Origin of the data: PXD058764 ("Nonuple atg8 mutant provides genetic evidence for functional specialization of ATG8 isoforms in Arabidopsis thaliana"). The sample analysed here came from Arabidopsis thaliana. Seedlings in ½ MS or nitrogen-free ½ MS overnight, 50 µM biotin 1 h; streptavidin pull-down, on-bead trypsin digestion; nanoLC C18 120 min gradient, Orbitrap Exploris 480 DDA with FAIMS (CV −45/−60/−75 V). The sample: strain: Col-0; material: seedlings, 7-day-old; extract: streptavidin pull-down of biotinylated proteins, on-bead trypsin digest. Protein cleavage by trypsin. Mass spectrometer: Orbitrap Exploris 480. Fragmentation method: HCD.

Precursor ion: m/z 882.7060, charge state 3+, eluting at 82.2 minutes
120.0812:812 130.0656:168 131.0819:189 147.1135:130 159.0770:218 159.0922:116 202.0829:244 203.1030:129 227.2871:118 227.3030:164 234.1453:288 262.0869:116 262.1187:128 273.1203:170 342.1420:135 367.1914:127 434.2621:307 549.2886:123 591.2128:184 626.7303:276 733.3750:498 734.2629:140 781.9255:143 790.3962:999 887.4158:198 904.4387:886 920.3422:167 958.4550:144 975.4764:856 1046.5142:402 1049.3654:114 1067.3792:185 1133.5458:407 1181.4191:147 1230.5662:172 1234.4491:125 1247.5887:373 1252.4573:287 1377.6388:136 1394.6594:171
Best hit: ASGGSSGDDWM(ox)NAFNSAANGPSDSLSK
Estimated confidence: secure, 99%
Alternative assignments: none
Modified residues: oxidation on M11
Molecular formula: C107H160N32O45S
Calculated monoisotopic mass: 2645.0936 Da
Error: +1.0 ppm
Cleavages seen: 18 of 26
Residues the ladder does not order: A1-S2, S5-D9, P21-S22, S24-L25
Peak assignments: immonium F (120.0812), a2 (131.0819), y1 (147.1135), b2 (159.0770), immonium W (159.0922), int(NS) (202.0829), y2 (234.1453), int(M(ox)N) (262.0869), int(FN) (262.1187), b4 (273.1203), b5-H2O (342.1420), y7++ (367.1914), y4 (434.2621), y5 (549.2886), y7 (733.3750), b9 (734.2629), y8 (790.3962), y9-NH3 (887.4158), y9 (904.4387), b10 (920.3422), y10-NH3 (958.4550), y10 (975.4764), y11 (1046.5142), b11-H2O (1049.3654), b11 (1067.3792), y12 (1133.5458), b12 (1181.4191), y13-NH3 (1230.5662), b13-H2O (1234.4491), y13 (1247.5887), b13 (1252.4573), y14-NH3 (1377.6388), y14 (1394.6594)